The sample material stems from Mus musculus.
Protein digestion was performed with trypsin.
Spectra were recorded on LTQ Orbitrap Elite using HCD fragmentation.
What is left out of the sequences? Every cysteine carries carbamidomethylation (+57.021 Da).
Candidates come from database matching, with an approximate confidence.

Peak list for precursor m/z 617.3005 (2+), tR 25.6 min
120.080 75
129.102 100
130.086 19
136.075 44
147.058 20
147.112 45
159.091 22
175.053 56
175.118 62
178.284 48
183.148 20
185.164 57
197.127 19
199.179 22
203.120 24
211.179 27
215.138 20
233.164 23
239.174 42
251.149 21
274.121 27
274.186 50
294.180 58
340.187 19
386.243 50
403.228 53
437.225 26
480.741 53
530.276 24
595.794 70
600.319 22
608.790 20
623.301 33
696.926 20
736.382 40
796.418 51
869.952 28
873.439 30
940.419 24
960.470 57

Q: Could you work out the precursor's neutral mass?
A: Taking the proton mass 1.00728 off the m/z and then multiplying by 2 gives 1232.586 Da.

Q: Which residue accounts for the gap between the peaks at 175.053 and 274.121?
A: Subtraction gives 99.068, which matches the residue mass of valine (V) (99.068).

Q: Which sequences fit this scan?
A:
#1 [Carbamyl]-MVSHLAEEFK [85%]

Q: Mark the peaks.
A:
120.080 → imm(F)
129.102 → y1-H2O
130.086 → y1-NH3
147.058 → a1
147.112 → y1
175.053 → b1
274.121 → b2
294.180 → y2
437.225 → y7(2+)
480.741 → y8(2+)
530.276 → y9(2+)
608.790 → prec-NH3(2+)
623.301 → y5
736.382 → y6
873.439 → y7
940.419 → b8
960.470 → y8